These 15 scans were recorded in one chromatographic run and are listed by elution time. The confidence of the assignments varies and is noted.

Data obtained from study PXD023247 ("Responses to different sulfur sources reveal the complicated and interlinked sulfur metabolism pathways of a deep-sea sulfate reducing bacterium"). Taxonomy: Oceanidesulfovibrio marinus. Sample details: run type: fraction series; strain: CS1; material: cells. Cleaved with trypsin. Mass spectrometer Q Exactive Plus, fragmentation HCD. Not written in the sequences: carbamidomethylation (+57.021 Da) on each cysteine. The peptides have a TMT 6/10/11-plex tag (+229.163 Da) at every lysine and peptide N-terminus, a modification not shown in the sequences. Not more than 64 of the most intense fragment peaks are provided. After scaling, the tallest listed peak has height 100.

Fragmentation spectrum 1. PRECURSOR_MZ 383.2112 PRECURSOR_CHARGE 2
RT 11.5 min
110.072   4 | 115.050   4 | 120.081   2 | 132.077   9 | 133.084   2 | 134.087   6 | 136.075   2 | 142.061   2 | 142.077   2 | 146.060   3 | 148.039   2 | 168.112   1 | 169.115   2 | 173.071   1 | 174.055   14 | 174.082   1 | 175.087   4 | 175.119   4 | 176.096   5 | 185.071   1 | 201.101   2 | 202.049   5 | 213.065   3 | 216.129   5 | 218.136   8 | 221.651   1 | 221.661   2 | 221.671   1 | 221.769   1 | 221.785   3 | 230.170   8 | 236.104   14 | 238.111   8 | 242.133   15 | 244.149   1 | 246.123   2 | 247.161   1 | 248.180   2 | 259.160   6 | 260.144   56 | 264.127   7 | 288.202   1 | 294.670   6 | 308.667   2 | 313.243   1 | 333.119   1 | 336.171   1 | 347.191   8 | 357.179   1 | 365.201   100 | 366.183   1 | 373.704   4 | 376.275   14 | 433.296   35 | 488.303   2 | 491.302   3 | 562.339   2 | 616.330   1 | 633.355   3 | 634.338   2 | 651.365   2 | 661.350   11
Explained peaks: none made
Proposed peptide: none found

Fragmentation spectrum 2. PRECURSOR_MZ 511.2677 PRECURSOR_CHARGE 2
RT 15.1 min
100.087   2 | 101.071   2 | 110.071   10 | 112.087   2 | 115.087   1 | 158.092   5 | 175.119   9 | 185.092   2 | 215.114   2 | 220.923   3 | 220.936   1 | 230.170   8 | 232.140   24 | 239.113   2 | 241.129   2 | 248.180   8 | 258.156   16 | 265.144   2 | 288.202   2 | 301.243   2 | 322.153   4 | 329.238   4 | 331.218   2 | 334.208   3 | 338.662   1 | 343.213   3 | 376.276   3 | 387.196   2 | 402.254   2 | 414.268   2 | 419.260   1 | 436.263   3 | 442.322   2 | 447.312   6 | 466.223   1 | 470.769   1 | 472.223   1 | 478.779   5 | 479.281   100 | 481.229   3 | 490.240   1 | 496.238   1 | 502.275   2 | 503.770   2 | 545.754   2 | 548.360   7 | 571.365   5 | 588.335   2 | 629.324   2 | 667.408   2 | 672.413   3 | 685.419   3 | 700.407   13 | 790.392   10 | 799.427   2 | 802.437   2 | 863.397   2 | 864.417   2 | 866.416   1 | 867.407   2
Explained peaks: 175.119 = y1 +R, 232.140 = y2 +G, 331.218 = b1 +T, 402.254 = b2 +A, 588.335 = b3 +W, 790.392 = b5 +SD, 158.092 = y1-NH3, 215.114 = y2-NH3, 112.087 = Imm-R-NH3, 230.170 = whole tag
Proposed peptide: TAWSDGR (prob. 50%)

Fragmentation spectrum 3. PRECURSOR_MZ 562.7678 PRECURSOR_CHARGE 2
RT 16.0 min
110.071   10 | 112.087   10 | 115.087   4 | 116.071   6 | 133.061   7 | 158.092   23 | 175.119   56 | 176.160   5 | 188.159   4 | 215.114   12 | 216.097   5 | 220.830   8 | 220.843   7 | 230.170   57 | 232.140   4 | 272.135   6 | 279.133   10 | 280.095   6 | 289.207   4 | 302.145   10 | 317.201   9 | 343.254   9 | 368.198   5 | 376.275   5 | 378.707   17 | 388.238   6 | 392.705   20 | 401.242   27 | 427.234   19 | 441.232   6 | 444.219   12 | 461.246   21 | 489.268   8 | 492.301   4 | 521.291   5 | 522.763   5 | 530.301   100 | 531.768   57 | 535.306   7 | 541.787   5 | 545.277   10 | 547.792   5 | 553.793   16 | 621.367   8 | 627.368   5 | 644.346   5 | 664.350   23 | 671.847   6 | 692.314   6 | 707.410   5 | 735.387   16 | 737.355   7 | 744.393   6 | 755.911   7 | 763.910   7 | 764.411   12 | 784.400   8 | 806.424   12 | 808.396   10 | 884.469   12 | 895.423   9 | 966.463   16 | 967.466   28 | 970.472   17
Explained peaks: none made
Proposed peptide: no reliable match

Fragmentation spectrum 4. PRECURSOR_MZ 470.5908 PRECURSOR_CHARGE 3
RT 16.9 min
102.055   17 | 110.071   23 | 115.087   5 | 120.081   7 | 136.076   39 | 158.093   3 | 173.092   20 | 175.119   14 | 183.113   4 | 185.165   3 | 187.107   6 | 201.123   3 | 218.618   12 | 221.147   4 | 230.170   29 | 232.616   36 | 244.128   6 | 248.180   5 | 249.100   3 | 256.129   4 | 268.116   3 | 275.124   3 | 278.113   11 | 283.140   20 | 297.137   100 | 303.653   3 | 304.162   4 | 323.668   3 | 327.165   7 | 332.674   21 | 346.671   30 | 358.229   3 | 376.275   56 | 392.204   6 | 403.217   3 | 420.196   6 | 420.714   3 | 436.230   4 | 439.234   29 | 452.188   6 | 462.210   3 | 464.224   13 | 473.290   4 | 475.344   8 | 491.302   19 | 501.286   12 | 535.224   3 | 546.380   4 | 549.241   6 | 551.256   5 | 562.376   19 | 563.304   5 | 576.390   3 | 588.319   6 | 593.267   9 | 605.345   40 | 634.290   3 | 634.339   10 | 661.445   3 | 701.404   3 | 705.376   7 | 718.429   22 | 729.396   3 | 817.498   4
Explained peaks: 175.119 = y1 +R, 464.224 = y4 +ASM, 232.616 = y4^2, 551.256 = y5 +S, 332.674 = y6^2 +L, 158.093 = y1-NH3, 323.668 = y6-H2O^2, 705.376 = precursor^2, 230.170 = whole tag
Proposed peptide: CRVTLSASMR (prob. 40%)

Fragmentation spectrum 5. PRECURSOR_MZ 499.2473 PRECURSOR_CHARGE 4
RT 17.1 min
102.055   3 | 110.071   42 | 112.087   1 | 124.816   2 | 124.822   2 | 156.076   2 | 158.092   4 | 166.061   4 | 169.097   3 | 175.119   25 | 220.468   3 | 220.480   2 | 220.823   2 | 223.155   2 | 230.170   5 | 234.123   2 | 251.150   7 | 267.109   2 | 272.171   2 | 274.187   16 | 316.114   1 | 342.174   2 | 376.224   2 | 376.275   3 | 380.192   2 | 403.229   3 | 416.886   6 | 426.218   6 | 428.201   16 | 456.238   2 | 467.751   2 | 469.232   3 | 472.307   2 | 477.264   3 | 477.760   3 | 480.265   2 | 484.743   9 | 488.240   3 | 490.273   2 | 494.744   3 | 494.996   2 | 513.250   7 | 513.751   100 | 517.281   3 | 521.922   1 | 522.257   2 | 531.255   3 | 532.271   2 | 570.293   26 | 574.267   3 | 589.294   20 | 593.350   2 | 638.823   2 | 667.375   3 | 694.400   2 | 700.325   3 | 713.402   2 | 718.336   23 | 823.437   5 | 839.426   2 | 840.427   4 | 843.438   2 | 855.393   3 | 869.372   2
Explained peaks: none made
Proposed peptide: none found

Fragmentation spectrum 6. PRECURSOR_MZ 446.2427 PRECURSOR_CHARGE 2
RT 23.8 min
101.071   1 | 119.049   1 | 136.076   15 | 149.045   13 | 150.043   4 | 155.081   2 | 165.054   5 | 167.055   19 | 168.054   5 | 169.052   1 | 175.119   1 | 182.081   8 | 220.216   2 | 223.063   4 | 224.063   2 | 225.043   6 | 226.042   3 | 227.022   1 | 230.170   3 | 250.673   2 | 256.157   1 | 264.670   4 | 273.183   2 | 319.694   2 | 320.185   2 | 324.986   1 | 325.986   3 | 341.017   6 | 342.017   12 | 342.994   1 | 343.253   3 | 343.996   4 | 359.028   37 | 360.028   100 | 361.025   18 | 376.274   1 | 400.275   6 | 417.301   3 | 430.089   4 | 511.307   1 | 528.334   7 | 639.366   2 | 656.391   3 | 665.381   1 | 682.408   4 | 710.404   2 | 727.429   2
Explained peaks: none made
Proposed peptide: no peptide assigned

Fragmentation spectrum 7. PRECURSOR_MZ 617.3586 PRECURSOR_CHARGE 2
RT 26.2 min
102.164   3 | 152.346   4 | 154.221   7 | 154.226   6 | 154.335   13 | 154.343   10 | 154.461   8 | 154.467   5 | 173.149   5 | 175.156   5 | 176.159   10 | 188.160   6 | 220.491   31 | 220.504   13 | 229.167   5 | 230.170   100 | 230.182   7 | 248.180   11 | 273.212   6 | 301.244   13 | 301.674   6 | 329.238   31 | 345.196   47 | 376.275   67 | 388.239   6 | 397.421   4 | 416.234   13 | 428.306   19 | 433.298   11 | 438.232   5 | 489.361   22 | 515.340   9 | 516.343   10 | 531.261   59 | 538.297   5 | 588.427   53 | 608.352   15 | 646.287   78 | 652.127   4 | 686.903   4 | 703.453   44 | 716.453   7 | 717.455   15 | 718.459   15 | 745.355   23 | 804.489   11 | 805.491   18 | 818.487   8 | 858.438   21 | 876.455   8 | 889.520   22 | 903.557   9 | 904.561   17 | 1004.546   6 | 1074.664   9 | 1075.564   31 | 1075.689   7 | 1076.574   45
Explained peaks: none made
Proposed peptide: unassigned

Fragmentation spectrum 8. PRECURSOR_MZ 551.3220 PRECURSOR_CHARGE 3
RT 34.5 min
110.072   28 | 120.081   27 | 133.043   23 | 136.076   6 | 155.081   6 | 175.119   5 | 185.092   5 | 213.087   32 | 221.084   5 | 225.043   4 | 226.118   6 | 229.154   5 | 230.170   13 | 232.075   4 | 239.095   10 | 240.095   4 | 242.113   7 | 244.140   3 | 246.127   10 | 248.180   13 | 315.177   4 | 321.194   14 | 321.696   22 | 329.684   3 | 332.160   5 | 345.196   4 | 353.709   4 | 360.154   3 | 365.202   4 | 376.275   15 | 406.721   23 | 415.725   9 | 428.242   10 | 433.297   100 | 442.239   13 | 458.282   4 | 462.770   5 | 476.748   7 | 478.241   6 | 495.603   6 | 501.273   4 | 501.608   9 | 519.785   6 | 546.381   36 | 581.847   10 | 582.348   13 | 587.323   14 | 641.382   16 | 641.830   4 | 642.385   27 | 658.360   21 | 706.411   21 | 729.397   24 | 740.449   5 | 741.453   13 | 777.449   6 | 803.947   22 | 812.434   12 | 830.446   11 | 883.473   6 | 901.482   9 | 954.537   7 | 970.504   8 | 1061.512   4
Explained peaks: none made
Proposed peptide: no confident match

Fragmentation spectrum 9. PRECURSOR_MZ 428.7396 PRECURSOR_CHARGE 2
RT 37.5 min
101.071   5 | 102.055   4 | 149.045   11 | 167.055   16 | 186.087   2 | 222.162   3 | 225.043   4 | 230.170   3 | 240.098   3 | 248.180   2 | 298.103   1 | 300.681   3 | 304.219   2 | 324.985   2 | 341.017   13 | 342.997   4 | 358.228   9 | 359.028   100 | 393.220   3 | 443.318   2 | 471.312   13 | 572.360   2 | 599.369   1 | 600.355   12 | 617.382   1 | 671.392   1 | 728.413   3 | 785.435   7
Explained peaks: none made
Proposed peptide: unknown

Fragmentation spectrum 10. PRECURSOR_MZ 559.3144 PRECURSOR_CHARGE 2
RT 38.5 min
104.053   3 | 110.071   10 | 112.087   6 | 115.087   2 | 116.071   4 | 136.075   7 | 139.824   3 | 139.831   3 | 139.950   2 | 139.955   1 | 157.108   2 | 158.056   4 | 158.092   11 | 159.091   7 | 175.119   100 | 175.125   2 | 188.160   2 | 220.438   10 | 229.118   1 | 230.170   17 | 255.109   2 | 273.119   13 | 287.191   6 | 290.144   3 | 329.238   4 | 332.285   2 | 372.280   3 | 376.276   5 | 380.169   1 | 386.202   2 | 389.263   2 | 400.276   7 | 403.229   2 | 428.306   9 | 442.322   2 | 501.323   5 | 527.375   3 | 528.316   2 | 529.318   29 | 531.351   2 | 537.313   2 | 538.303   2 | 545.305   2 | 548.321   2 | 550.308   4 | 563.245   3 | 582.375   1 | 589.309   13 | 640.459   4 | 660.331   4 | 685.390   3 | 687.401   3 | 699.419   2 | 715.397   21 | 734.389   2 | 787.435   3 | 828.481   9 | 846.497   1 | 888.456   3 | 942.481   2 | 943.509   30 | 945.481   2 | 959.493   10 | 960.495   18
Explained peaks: 175.119 = y1 +R, 290.144 = y2 +D, 403.229 = y3 +L, 589.309 = y4 +W, 287.191 = b1 +G, 400.276 = b2 +L, 529.318 = b3 +E, 715.397 = b4 +W, 828.481 = b5 +L, 943.509 = b6 +D, 157.108 = y1-H2O, 158.092 = y1-NH3, 273.119 = y2-NH3, 386.202 = y3-NH3, 372.280 = a2, 501.323 = a3, 687.401 = a4, 550.308 = precursor-H2O^2, 229.118 = int. LD, 112.087 = Imm-R-NH3, 159.091 = Imm-W, 230.170 = whole tag
Proposed peptide: GLEWLDR (prob. 90%)

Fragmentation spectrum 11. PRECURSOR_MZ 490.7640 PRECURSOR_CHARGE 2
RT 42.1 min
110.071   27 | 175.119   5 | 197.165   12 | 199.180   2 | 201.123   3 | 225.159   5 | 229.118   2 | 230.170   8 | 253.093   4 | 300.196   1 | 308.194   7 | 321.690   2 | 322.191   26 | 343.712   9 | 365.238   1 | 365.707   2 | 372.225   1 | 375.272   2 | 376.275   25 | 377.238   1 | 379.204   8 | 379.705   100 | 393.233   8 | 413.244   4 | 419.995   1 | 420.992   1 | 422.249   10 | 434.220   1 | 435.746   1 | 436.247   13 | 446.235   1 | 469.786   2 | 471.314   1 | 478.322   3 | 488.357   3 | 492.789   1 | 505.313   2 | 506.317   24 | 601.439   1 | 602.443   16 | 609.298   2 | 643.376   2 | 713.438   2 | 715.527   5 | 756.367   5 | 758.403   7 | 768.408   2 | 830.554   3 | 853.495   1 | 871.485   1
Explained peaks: none made
Proposed peptide: unassigned
Part of the spectrum fits: YIHDLLLK/3 at m/z 491.65, with 376.275 = y1, 506.317 = b2, 602.443 = y3, 643.376 = b3, 715.527 = y4, 758.403 = b4, 830.554 = y5, 871.485 = b5

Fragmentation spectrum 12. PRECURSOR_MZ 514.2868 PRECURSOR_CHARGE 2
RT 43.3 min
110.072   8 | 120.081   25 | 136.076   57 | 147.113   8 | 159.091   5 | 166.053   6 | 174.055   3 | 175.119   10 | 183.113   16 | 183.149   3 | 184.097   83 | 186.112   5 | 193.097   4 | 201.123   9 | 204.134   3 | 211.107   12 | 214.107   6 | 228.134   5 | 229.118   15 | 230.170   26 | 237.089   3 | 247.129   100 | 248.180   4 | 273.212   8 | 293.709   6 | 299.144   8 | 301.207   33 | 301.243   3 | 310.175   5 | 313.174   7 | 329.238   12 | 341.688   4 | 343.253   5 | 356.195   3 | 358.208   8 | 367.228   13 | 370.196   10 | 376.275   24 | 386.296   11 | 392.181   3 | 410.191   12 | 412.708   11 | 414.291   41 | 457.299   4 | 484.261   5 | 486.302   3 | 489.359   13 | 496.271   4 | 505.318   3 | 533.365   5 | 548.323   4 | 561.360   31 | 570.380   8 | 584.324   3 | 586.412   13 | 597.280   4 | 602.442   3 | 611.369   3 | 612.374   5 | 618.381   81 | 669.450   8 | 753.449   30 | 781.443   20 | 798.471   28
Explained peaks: none made
Proposed peptide: unassigned

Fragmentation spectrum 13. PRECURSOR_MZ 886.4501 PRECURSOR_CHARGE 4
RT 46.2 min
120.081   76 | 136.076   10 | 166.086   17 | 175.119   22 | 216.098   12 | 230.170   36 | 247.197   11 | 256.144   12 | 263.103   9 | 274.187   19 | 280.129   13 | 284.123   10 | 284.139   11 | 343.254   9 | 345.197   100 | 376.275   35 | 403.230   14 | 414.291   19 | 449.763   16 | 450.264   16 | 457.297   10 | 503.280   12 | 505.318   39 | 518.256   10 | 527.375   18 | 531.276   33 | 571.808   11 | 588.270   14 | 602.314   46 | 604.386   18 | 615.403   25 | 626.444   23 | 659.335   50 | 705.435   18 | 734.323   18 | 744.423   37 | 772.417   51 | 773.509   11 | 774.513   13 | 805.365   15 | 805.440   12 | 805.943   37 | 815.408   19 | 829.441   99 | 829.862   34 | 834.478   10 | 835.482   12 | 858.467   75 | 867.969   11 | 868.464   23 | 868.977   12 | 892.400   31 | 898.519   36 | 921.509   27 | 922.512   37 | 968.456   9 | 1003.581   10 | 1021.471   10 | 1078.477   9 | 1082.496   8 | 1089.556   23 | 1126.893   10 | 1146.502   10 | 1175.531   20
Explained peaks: none made
Proposed peptide: no reliable match
Part of the spectrum fits: ALIVFGSTTGNTENVSETVEK/3 at m/z 885.49, with 376.275 = y1, 414.291 = b2, 505.318 = y2, 527.375 = b3, 604.386 = y3, 626.444 = b4, 705.435 = y4, 773.509 = b5, 834.478 = y5, 921.509 = y6

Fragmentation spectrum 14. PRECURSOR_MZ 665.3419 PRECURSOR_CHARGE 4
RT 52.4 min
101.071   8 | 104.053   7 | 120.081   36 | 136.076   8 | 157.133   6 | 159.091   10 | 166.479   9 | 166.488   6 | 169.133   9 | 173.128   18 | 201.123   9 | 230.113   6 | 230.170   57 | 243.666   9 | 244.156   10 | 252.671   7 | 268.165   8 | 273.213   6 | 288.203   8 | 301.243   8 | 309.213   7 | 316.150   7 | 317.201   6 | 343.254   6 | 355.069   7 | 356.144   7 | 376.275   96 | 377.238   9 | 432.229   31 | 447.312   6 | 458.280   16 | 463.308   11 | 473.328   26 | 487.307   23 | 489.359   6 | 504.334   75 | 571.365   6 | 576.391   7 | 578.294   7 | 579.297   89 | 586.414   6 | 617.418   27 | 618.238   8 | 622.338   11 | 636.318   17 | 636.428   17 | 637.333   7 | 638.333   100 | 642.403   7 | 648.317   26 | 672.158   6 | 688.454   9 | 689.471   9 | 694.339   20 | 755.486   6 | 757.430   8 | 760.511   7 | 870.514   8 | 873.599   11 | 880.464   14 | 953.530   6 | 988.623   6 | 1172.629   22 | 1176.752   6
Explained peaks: none made
Proposed peptide: no peptide assigned
Part of the spectrum fits: LDLALLSK/2 at m/z 665.94, with 376.275 = y1, 458.280 = b2, 463.308 = y2, 571.365 = b3, 576.391 = y3, 642.403 = b4, 689.471 = y4, 755.486 = b5, 760.511 = y5, 873.599 = y6, 988.623 = y7

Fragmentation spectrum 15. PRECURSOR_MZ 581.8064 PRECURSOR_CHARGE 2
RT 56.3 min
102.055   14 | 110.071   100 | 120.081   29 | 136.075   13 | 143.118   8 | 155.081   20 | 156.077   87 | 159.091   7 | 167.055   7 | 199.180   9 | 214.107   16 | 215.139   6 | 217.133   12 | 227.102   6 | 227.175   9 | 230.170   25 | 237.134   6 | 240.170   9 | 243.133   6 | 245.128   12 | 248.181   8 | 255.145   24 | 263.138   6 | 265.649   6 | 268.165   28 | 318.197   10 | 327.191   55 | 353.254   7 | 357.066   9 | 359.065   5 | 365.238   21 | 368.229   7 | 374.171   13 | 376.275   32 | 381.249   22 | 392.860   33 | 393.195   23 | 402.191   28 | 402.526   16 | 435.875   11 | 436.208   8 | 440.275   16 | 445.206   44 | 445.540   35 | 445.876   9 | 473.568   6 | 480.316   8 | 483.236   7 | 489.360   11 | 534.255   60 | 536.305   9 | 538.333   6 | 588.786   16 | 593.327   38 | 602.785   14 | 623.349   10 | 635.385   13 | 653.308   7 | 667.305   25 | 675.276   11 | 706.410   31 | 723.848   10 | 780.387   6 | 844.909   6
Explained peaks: none made
Proposed peptide: no confident match